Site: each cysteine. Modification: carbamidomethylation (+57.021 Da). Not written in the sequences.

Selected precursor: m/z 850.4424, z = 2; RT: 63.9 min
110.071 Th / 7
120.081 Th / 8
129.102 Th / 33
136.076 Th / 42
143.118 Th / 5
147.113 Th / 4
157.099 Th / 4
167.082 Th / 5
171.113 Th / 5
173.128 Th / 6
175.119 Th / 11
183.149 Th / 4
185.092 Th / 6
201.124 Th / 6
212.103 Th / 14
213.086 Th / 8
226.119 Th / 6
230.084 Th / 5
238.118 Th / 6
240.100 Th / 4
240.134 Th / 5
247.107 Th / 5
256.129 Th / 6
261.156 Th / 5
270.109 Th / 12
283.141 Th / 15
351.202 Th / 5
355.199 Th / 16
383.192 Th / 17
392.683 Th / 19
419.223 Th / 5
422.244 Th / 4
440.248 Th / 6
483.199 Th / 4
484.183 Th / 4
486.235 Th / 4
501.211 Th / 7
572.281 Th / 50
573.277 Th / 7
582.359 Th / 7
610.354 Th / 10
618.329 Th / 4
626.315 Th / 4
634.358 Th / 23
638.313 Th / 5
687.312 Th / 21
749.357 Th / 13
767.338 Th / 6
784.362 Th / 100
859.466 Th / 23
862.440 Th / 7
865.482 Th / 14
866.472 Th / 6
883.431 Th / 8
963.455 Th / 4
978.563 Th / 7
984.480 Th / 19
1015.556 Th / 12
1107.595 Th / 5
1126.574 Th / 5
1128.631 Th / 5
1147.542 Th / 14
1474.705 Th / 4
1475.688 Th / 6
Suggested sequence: (fo)-FNPNAIGVPQPYLNK, 0.85
PTMs: formylation on the N-terminus
Chemical formula: C79H118N20O22
Calculated monoisotopic mass: 1698.8730 Da
Bond coverage: 7 of 14
Observed mass: 1698.870 Da
Assignments: imm Y = 136.076, y1-H2O = 129.102, y7 = 859.466, y5 = 634.358, y9 = 1015.556, imm F = 120.081, b4 = 501.211, y2 = 261.156, y10 = 1128.631, b4-NH3 = 484.183, b4-H2O = 483.199, y1 = 147.113

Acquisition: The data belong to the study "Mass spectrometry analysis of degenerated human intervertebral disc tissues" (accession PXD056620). The sample originates from Homo sapiens. Recorded for this sample: material: intervertebral disc; clinical group: degenerative disc disease. For digestion, trypsin was used. Acquisition: HCD on Q Exactive HF.